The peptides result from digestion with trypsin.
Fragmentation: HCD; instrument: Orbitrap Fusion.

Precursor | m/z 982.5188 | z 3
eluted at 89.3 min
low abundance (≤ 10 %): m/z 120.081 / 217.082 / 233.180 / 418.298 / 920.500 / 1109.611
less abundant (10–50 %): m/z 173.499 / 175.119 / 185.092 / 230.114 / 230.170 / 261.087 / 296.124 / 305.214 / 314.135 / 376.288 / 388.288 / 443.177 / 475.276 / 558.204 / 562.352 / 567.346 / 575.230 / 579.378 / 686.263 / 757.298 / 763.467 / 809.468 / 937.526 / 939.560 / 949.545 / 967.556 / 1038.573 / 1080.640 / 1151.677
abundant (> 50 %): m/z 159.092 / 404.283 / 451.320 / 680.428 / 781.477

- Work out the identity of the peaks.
  y1 +K[TMTpro] 451.320, y2 +Q 579.378, y4 +ET 809.468, y5 +Q 937.526, y6 +T 1038.573, y7 +A 1109.611, b1 +[TMTpro]-V 404.283, b2 +Y 567.346, b3 +L 680.428, b4 +T 781.477, b5 +W 967.556, b6 +L 1080.640, b7 +A 1151.677, y2-NH3 562.352, y5-NH3 920.500, b4-H2O 763.467, b5-H2O 949.545, a1 376.288, a5 939.560, int PS 185.092, int SE 217.082, int TQ 230.114, int PSE-H2O 296.124, int PSE 314.135, int PSEE 443.177, int PSEED 558.204, int PSEEDQ 686.263, Imm-W 159.092, tag ion 305.214

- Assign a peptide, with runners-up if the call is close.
  [TMTpro]-VYLTWLAPSEEDQATQETQK[TMTpro]
Conf.: 99%
Runners-up: none in contention

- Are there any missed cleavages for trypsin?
  No missed cleavages.

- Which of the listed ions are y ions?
  y1, y2, y4, y5, y6 and y7.